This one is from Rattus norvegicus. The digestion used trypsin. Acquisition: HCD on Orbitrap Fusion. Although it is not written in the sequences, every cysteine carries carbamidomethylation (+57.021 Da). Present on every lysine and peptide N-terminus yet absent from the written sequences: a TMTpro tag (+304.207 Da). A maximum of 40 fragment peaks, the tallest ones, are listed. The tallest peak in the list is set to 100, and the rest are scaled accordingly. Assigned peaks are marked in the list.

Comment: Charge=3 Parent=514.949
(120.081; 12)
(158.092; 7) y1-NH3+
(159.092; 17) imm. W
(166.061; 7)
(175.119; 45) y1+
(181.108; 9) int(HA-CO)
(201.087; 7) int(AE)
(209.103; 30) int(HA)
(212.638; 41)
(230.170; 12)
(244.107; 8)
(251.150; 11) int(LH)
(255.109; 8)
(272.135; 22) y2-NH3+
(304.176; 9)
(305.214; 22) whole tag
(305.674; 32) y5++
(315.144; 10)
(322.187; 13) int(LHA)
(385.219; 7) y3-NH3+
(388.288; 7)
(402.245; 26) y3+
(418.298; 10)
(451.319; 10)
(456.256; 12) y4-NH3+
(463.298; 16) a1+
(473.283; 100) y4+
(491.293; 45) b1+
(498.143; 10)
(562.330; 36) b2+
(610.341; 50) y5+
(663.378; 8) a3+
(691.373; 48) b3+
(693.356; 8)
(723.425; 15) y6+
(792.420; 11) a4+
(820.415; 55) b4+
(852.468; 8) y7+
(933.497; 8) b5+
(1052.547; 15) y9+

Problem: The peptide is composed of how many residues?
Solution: 10 residues.

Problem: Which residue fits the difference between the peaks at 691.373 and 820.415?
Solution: Between the peaks lies a gap of 129.042, matching glutamate (E), for which the residue mass is 129.043.

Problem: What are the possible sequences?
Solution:
  WAEELHALNR (prob. 99%)

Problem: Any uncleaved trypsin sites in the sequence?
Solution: Missed sites: 0.

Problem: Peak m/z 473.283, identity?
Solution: m/z 473.283 is y4+: the last 4 residues (ALNR), charge 1+.